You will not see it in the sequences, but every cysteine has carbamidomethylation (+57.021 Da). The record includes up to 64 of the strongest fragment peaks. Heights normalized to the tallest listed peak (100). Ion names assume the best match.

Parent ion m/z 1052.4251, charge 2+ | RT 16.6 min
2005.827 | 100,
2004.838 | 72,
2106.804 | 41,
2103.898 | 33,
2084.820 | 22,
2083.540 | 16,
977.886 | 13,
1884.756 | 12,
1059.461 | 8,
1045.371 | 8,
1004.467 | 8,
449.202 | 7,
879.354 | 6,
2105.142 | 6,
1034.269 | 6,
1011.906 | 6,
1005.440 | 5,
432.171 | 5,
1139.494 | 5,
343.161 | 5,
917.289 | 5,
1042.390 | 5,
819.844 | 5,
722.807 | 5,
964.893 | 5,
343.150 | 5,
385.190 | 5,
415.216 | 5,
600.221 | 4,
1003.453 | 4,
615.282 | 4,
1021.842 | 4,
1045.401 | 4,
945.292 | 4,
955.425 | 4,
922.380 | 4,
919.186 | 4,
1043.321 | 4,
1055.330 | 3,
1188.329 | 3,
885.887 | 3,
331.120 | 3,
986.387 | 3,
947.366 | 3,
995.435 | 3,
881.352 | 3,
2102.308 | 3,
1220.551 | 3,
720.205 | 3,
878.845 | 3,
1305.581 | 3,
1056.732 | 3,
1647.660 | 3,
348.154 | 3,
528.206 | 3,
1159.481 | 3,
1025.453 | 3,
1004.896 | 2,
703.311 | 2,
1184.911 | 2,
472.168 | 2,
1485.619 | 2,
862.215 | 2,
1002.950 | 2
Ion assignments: y3 +QSN at 348.15; y4 +T at 449.20; y8 at 917.29; y9 +K at 1045.37; y15 at 1647.66; y16++ +N at 881.35; b3 +NEV at 343.16; b6 +NGT at 615.28; b10 at 1059.46; b16++ at 878.85; b17 +Q at 1884.76; b18++ +S at 986.39; y3-NH3 at 331.12; y4-NH3 at 432.17; y17-NH3++ at 922.38; b18-NH3++ at 977.89; b16++ M+1 at 879.35
Leading candidate: NEVNGTSEDIKS[+79.9663]EGDTQSN
Confidence: 98%
Modified residues: phosphorylation on S12 | Molecular formula: C78H127N24O42P | Monoisotopic mass: 2102.8277 Da | Mass error: +3.8 ppm | Explained intensity: 18% | From protein: Luc7-like protein 3 (LUC7L3, O95232) | Location: 414-432 | Taxon: Homo sapiens | Observed mass: 2102.836 Da | Residues the ladder does not order: N1-V3, G5-T6, S7-I10, S12-D15

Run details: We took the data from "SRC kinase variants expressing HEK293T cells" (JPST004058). The origin of the sample is Homo sapiens. Experimental condition: strain: HEK293T; material: cell lysate; extract: TiO2 phosphopeptide enrichment. Enzymatic digestion was performed using trypsin.